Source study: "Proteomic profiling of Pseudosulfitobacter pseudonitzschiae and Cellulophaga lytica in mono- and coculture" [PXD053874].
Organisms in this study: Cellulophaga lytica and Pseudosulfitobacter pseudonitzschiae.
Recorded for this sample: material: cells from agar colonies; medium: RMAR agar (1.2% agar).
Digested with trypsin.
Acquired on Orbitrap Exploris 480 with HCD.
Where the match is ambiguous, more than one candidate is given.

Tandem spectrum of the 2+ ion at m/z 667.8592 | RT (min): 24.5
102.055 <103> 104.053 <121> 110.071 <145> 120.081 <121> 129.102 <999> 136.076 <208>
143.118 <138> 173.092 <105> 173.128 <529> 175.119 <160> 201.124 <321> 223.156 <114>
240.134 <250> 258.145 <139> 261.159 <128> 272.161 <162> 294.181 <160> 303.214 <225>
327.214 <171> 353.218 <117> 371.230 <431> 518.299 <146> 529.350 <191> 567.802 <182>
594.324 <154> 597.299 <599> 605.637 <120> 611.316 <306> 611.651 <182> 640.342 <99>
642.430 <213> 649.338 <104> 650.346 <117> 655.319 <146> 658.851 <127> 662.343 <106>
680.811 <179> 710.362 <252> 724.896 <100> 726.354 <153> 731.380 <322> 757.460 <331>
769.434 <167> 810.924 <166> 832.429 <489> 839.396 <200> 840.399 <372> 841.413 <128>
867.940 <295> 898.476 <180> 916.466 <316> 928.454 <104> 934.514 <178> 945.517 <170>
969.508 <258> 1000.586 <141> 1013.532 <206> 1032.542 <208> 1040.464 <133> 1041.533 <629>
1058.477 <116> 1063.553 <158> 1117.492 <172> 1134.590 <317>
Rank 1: SLAEGAREGGLKF
Estimated confidence: confident
Theoretical neutral mass: 1333.6990 Da
Precursor error: +3.6 ppm
Source protein: Large ribosomal subunit protein uL18 (rplR, F0RF08)
Location: 105-117
Ions assigned:
102.055 <103>[immonium E] 104.053 <121>[?] 110.071 <145>[?] 120.081 <121>[immonium F] 129.102 <999>[?] 136.076 <208>[?]
143.118 <138>[?] 173.092 <105>[?] 173.128 <529>[a2+] 175.119 <160>[?] 201.124 <321>[b2+] 223.156 <114>[?]
240.134 <250>[?] 258.145 <139>[?] 261.159 <128>[?] 272.161 <162>[b3+] 294.181 <160>[y2+] 303.214 <225>[?]
327.214 <171>[?] 353.218 <117>[?] 371.230 <431>[?] 518.299 <146>[?] 529.350 <191>[?] 567.802 <182>[y11++]
594.324 <154>[?] 597.299 <599>[?] 605.637 <120>[?] 611.316 <306>[?] 611.651 <182>[?] 640.342 <99>[?]
642.430 <213>[?] 649.338 <104>[?] 650.346 <117>[y6+] 655.319 <146>[?] 658.851 <127>[p-H2O++] 662.343 <106>[?]
680.811 <179>[?] 710.362 <252>[?] 724.896 <100>[?] 726.354 <153>[?] 731.380 <322>[?] 757.460 <331>[?]
769.434 <167>[?] 810.924 <166>[?] 832.429 <489>[?] 839.396 <200>[?] 840.399 <372>[?] 841.413 <128>[?]
867.940 <295>[?] 898.476 <180>[?] 916.466 <316>[?] 928.454 <104>[b10+] 934.514 <178>[y9+] 945.517 <170>[?]
969.508 <258>[?] 1000.586 <141>[?] 1013.532 <206>[a11+] 1032.542 <208>[?] 1040.464 <133>[?] 1041.533 <629>[b11+]
1058.477 <116>[?] 1063.553 <158>[y10+] 1117.492 <172>[?] 1134.590 <317>[y11+]
Looks chimeric with: HIQFEANMSLTGANADKR, 3+, precursor 668.33. Ions: 175.12 [y1+]; 303.21 [y2+]; 655.32 [b5+]; 726.35 [b6+]; 731.38 [y7+]; 832.43 [y8+]; 840.40 [b7+]; 945.52 [y9+]; 1032.54 [y10+]; 1058.48 [b9+]